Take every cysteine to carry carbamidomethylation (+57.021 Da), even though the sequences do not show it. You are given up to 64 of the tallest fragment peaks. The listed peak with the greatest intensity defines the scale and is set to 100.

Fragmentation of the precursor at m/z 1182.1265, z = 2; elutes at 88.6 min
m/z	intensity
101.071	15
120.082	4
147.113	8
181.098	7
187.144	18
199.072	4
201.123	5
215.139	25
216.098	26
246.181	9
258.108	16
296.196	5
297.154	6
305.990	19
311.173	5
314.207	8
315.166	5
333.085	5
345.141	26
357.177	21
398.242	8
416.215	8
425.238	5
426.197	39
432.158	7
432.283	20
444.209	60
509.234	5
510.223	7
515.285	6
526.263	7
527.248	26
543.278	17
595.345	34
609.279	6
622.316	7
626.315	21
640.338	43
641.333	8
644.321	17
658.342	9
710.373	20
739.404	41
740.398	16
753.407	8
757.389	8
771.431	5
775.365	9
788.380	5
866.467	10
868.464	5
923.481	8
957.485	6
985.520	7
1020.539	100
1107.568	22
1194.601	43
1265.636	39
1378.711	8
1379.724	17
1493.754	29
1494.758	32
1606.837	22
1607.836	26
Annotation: y10 = 1020.539 | b4 = 444.209 | y12 = 1194.601 | b7-H2O = 739.404 | b4-H2O = 426.197 | y13 = 1265.636 | y5 = 595.345 | y15 M+1 = 1494.758 | y15 = 1493.754 | int. SQE = 345.141 | int. SQ = 216.098 | y16 M+1 = 1607.836 | int. TI = 215.139 | y16 = 1606.837 | y11 = 1107.568 | b6-H2O = 626.315 | int. QEV = 357.177 | y6 = 710.373 | y4 = 432.283 | int. TI-CO = 187.144 | b5 = 543.278 | b6 = 644.321 | int. QE = 258.108 | Q immonium = 101.071 | y8 = 866.467 | y2 = 246.181 | a4 = 416.215 | y9 = 923.481 | y14 = 1378.711 | int. VTI = 314.207 | y1 = 147.113 | b9 = 985.520 | b3-H2O = 297.154 | a5 = 515.285 | int. VT = 201.123 | b3 = 315.166 | int. PGGV = 311.173 | int. VTI-H2O = 296.196
Top hit: VSQEVTIIDIASSPGGVDYSVVK
P(correct): 0.90
Mods: none | Share of listed intensity explained: 76% | Bond coverage: 18 of 22 | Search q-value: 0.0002 | From protein: Dipicolinate synthase subunit A (spoVFA, Q184G1) | Residues: 231-253 | Protein's organism: Clostridioides difficile | Order not shown by the fragments: V1-Q3, G16-V17, S20-V21

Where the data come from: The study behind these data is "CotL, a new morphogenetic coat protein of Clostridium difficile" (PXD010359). The biological source of the sample is Clostridioides difficile 630. The sample: strain: 630; material: spores; extract: total spore proteins, urea 8 M. The peptides result from digestion with trypsin. Fragmentation was carried out by HCD, with Q Exactive HF as the instrument.